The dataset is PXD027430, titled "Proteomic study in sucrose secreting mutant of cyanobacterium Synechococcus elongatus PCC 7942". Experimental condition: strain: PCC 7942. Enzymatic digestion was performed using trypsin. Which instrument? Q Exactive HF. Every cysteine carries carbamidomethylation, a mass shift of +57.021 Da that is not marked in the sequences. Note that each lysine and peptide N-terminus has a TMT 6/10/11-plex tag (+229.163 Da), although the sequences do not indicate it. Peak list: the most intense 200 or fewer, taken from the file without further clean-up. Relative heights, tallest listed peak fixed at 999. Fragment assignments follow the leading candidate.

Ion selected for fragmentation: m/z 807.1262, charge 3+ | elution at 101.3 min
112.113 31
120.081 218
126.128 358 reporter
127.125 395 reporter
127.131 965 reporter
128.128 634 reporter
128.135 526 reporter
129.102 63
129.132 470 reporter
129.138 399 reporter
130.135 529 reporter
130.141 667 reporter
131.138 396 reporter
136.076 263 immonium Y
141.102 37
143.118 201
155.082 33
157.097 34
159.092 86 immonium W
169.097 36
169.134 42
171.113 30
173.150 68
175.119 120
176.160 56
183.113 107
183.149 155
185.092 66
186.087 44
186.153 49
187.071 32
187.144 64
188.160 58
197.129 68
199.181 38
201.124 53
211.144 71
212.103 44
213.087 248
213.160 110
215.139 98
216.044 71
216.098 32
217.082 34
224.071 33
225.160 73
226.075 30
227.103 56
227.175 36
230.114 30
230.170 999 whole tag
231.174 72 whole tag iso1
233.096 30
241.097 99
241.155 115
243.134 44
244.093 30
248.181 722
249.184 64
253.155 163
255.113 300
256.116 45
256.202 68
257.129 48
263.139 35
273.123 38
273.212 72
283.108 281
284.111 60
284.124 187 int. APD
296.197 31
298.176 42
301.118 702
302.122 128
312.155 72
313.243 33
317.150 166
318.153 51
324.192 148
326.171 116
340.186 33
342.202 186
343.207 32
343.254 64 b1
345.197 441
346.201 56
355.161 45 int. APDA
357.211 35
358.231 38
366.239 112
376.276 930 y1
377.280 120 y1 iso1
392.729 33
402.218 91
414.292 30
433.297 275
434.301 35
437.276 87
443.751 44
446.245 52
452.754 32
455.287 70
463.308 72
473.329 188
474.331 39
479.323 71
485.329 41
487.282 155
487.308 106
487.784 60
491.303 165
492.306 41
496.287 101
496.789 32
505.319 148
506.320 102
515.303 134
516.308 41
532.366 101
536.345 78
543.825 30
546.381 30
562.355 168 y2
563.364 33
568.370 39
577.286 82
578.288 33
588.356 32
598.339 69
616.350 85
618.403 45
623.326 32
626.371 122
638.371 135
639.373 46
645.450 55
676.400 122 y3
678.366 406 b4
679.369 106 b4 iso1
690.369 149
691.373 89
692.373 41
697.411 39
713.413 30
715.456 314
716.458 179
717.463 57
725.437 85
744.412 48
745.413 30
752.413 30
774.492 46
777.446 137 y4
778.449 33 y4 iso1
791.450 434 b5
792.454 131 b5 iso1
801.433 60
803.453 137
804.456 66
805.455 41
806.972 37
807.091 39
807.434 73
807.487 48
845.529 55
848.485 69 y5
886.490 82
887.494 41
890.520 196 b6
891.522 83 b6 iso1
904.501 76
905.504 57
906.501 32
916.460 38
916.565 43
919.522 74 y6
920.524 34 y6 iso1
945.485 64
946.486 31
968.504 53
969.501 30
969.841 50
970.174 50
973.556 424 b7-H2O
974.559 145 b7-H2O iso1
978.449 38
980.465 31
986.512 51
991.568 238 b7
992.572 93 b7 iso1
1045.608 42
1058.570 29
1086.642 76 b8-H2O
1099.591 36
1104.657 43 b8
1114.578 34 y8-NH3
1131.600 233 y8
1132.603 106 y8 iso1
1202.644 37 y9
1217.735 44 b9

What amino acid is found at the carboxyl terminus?
The residue is lysine (K).

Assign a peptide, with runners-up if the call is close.
LYGDLVTILAPDAATNWK
Confidence: high, 99%

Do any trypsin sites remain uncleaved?
No.